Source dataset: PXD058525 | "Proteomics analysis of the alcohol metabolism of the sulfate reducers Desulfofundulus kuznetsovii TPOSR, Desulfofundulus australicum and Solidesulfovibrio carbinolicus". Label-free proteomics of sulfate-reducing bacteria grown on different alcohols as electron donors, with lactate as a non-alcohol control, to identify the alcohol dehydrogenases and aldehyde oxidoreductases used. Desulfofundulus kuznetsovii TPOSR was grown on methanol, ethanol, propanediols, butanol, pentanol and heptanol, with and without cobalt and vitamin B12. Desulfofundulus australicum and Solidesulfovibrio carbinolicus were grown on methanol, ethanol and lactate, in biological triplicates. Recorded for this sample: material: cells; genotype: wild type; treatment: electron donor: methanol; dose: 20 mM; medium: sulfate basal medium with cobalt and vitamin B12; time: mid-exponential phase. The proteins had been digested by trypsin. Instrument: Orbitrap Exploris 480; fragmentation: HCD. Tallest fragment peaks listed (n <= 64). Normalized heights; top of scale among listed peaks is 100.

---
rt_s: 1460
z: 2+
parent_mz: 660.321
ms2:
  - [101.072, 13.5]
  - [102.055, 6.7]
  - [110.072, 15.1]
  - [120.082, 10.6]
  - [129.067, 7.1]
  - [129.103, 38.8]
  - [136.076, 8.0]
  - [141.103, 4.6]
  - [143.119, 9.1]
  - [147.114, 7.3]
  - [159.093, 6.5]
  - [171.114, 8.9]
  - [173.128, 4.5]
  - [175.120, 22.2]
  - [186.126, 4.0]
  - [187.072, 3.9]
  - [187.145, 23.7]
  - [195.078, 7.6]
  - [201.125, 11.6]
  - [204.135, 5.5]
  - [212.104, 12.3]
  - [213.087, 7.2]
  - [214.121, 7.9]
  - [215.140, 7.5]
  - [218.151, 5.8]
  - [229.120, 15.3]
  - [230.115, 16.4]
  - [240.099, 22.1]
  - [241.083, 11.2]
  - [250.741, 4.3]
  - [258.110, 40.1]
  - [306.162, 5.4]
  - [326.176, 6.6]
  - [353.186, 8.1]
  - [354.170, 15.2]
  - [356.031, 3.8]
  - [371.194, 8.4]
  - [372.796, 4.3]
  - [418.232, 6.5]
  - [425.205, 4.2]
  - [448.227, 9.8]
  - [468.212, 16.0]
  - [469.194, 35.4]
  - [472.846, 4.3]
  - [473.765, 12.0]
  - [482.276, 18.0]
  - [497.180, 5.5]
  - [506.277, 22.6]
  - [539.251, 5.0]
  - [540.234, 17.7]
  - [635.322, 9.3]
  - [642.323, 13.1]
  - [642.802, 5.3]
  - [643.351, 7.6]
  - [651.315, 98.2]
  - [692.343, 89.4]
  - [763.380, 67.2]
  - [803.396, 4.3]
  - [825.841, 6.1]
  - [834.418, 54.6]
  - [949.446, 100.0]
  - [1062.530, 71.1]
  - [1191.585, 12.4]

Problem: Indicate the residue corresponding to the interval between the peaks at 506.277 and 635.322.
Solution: With a residue mass of 129.043, glutamate (E) matches the gap of 129.045.

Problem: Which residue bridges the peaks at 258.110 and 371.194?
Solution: Gap: 113.084 | Match: leucine or isoleucine (L/I) | Residue mass: 113.084

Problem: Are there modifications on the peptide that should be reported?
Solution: No modification to report.

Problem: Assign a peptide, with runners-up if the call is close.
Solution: QEIDAAGESLMR 0.99

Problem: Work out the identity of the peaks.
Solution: 101.072 is a1 | 102.055 is imm(E) | 129.067 is internal-AG | 173.128 is internal-SL-CO | 175.120 is y1 | 187.072 is internal-DA | 201.125 is internal-SL | 229.120 is internal-ID | 230.115 is a2 | 240.099 is b2-H2O | 241.083 is b2-NH3 | 258.110 is b2 | 306.162 is y2 | 353.186 is b3-H2O | 354.170 is b3-NH3 | 371.194 is b3 | 468.212 is b4-H2O | 469.194 is b4-NH3 | 506.277 is y4 | 539.251 is b5-H2O | 540.234 is b5-NH3 | 635.322 is y5 | 651.315 is precursor-H2O++ | 692.343 is y6 | 763.380 is y7 | 834.418 is y8 | 949.446 is y9 | 1062.530 is y10

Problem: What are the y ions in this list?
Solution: y1, y2, y4, y5, y6, y7, y8, y9 and y10.